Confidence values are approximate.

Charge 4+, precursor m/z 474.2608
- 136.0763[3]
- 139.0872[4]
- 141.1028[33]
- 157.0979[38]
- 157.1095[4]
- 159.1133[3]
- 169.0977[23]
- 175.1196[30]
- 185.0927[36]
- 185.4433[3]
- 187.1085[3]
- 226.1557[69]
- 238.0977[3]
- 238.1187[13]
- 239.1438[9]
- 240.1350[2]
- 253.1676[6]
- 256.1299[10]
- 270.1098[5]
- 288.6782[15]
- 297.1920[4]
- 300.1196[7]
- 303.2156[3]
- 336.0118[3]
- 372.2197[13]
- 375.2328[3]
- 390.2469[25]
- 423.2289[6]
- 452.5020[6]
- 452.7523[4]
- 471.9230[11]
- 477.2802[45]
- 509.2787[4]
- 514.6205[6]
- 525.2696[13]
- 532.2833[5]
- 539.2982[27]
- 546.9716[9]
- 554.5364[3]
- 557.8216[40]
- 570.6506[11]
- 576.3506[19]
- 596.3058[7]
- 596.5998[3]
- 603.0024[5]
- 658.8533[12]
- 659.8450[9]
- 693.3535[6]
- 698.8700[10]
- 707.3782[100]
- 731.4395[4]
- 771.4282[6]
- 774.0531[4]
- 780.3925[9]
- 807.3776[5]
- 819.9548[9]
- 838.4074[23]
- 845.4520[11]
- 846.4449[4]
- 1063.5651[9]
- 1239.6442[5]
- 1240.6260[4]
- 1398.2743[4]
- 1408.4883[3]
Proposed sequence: SPAPKPSDLRPGDVSSKR (confidence 99%)
Theoretical neutral mass: 1893.0068 Da
Explained intensity: 83%
Bond coverage: 13 of 17
Measured neutral mass: 1893.014 Da
Fragment assignments:
141.1028	int. PA-CO
157.0979	a2
157.1095	y1-H2O
159.1133	int. VS-CO
169.0977	int. PA
175.1196	y1
185.0927	b2
187.1085	int. VS
226.1557	int. PK
238.1187	b3-H2O
239.1438	y4(2+)
256.1299	b3
270.1098	int. PGD
288.6782	y5(2+)
297.1920	int. APK
300.1196	int. PSD
303.2156	y2
372.2197	y10(3+)
390.2469	y3
423.2289	y8(2+)
452.5020	y17(4+)
452.7523	y17(4+)+i
471.9230	y13(3+)
477.2802	y4
514.6205	y14(3+)
525.2696	int. PKPSD
546.9716	y15(3+)
557.8216	y10(2+)
570.6506	y16(3+)
576.3506	y5
603.0024	y17(3+)
658.8533	y12(2+)
659.8450	b13(2+)
698.8700	y13-NH3(2+)
707.3782	y13(2+)
771.4282	y14(2+)
780.3925	b8
819.9548	y15(2+)
845.4520	y8

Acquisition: organism=Homo sapiens. Sample details: material: primary hepatic stellate cells; treatment: recombinant His-tagged TSG-6; time: 2 h; extract: anti-His tag co-immunoprecipitation. Enzymatic digestion was performed using trypsin. Precursors were fragmented using HCD; instrument: Orbitrap Fusion.